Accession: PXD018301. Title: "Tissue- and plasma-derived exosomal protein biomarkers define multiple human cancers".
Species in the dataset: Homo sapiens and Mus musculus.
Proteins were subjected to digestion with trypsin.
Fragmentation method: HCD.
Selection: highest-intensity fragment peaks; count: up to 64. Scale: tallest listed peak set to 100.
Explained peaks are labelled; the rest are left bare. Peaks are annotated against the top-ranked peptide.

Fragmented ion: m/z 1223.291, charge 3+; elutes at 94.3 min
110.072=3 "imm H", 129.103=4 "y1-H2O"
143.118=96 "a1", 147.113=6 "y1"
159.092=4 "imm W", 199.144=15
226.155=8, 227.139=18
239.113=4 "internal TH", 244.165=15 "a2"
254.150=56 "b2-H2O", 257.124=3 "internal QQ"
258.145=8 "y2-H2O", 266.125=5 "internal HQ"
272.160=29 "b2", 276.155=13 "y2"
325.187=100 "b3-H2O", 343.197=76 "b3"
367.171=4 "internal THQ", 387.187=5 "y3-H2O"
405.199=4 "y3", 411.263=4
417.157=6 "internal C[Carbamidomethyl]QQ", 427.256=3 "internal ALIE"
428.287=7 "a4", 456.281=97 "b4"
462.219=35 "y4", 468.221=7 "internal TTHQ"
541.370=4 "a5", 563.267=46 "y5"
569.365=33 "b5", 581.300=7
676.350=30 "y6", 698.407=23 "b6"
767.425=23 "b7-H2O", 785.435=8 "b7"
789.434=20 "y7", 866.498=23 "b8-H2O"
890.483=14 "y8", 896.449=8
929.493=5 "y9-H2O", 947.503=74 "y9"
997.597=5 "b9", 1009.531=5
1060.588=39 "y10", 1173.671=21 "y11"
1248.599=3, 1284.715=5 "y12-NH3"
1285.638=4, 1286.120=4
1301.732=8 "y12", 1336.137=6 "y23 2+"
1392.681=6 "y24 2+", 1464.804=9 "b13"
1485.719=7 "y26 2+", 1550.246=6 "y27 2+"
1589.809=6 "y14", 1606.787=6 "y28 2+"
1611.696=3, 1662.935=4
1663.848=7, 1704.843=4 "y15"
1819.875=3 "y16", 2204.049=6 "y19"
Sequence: [Carbamidomethyl]-LTALIESVLTTHQPTWDDC[Carbamidomethyl]QQLLGTLLTGEEK 0.75
Neutral mass: 3666.851 Da